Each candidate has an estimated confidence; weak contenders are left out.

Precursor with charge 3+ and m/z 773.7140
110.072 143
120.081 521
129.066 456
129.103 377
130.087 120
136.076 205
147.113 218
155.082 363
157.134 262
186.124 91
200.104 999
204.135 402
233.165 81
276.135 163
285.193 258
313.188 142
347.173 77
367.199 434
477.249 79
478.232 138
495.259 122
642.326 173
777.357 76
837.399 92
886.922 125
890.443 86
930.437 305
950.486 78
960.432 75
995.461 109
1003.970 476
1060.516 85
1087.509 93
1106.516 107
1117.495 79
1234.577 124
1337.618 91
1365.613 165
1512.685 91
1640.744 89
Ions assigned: 147.113 [y(1) +K], 204.135 [y(2) +G], 367.199 [y(3) +Y], 495.259 [y(4) +Q], 642.326 [y(5) +F], 1117.495 [y(9)], 886.922 [y(15)²⁺], 930.437 [y(16)²⁺ +S], 1003.970 [y(17)²⁺ +F], 1060.516 [y(18)²⁺ +I], 129.066 [b(2) +GA], 200.104 [b(3) +A], 313.188 [b(4) +I], 129.103 [y(1)-H2O], 130.087 [y(1)-NH3], 186.124 [y(2)-H2O], 477.249 [y(4)-H2O], 478.232 [y(4)-NH3], 995.461 [y(17)-NH3²⁺], 1087.509 [y(19)-NH3²⁺], 285.193 [a(4)], 276.135 [int. FQ], 120.081 [immonium F], 136.076 [immonium Y]
Best candidate: GAAIFSGVDRDISEQMFQYGK
Match confidence: 0.90
PTMs: none
Formula: C102H155N27O33S
Backbone bonds with an ion: 11 of 20
Precursor neutral mass: 2318.120 Da
Residues whose order the peaks leave open: G1-A2, G7-I12, S13-M16

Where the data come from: Cleavage enzyme: trypsin. Peptide fragmentation: HCD.